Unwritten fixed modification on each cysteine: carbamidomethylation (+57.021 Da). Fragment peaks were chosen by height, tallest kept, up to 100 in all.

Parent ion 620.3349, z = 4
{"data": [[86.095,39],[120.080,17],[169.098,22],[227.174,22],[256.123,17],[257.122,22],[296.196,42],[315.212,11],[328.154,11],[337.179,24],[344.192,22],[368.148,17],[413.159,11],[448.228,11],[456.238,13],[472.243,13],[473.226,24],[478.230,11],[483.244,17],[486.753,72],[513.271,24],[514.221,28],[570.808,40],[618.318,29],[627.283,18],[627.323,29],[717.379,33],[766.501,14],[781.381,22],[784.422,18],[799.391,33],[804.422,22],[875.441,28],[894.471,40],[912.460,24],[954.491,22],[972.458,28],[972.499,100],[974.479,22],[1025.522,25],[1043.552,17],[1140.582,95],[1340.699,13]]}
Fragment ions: 972.499: y9, 1140.582: y11, 486.753: y9++, 570.808: y11++, 894.471: b9-H2O, 86.095: imm(L/I), 717.379: y6, 799.391: b8, 618.318: y5, 514.221: b5, 875.441: y8, 1025.522: y10-H2O, 473.226: y4-NH3, 513.271: y10-H2O++, 912.460: b9, 781.381: b8-H2O, 804.422: y7, 227.174: internal LL, 257.122: b3, 344.192: y3-H2O, 954.491: y9-H2O, 368.148: b4-NH3, 1043.552: y10, 472.243: y4-H2O, 1340.699: y13
Hits:
- NAAQELATLLLSLPAPASVQQQSK [90%]
PTMs: none
Elemental formula: C108H184N30O36
Precursor mass error: -15.5 ppm
Matched intensity: 71%
Cleavages seen: 12 of 23
From protein: E3 ubiquitin-protein ligase UBR4 (UBR4, Q5T4S7)
Position in protein: 2503-2526
Order taken from the database: N1-A3, Q4-E5, L6-T8, S12-L13, Q20-K24

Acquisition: Derived from Homo sapiens. Sample details: strain: 201B7 induced pluripotent stem cell line (passage 32); material: cell lysate tryptic digest. Proteins were proteolysed with trypsin. Tandem mass spectra were obtained on TripleTOF 5600.